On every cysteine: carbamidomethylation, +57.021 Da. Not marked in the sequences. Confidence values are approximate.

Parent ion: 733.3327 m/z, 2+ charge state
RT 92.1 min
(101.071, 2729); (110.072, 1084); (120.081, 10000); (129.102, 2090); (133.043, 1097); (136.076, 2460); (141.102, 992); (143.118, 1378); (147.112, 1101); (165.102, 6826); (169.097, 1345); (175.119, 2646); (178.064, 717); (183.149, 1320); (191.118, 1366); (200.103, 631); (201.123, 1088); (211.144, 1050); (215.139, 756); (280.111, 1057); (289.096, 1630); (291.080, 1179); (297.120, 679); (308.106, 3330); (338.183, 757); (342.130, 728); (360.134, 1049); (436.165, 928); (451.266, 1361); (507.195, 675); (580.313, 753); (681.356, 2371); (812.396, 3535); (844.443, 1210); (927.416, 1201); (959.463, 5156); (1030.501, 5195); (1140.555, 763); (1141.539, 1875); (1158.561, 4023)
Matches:
  FCQAFMTELYR - very high, 99%
Modified residues: only the fixed ones | Formula: C66H96N16O18S2 | Precursor mass error: -1.5 ppm | Measured neutral mass: 1464.651 Da | Order not fixed by the main ion series: F1-C2
Peak assignments: y1+ 175.12; y2+ 338.18; y3+ 451.27; y4+ 580.31; y5+ 681.36; y6+ 812.40; y7+ 959.46; y8+ 1030.50; y9+ 1158.56; b2+ 308.11; b3+ 436.17; y9-H2O+ 1140.56; y9-NH3+ 1141.54; a2+ 280.11; int(QA) 200.10; int(CQ) 289.10; int(CQA) 360.13; imm Q 101.07; imm F 120.08; imm C(cam) 133.04; imm Y 136.08

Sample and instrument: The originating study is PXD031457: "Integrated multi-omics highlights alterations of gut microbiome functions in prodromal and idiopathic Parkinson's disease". Sample conditions: organism: human gut metagenome; material: feces. Digested with trypsin. The data come from Q Exactive HF.